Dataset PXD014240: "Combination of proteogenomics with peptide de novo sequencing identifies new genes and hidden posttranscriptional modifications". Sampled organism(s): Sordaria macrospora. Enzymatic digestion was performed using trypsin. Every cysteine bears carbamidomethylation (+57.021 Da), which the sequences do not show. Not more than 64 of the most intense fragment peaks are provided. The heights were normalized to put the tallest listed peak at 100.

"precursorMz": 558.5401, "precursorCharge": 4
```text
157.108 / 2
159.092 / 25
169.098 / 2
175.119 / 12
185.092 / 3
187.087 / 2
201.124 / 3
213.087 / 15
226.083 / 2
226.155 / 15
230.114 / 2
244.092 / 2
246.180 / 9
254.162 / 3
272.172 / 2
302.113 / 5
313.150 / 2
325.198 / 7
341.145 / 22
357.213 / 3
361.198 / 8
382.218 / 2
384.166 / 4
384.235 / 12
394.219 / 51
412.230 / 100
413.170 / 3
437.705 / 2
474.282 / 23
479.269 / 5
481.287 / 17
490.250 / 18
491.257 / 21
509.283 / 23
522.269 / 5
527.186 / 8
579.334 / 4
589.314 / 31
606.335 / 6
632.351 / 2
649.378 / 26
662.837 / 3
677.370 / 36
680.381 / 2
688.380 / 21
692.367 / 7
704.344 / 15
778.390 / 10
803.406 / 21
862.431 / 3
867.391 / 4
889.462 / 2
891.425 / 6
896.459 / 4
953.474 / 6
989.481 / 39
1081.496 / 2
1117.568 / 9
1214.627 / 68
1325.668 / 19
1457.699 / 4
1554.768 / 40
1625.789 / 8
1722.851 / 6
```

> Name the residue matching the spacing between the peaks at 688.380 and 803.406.
It works out to 115.026, which fits aspartate (D) (residue mass 115.027).

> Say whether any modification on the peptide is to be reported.
The answer is no.

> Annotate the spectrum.
157.108 [y1-H2O+], 159.092 [imm(W)], 169.098 [internal-PA], 175.119 [y1+], 185.092 [internal-SP], 213.087 [internal-PD], 226.155 [internal-PK], 244.092 [internal-DQ], 254.162 [b2+], 302.113 [internal-WD], 325.198 [b3+], 341.145 [internal-PDQ], 361.198 [y2+], 384.235 [a4+], 394.219 [b4-H2O+], 412.230 [b4+], 474.282 [y3+], 481.287 [a5+], 509.283 [b5+], 589.314 [y4+], 606.335 [b6+], 649.378 [a7+], 662.837 [y10-H2O++], 677.370 [b7+], 688.380 [y5+], 803.406 [y6+], 889.462 [b9+], 989.481 [y7+], 1117.568 [y8+], 1214.627 [y9+], 1325.668 [y10-NH3+], 1457.699 [y11+], 1554.768 [y12+], 1625.789 [y13+], 1722.851 [y14+]

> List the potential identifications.
RPASPPAPDQPKWDVDIWR (prob. 99%)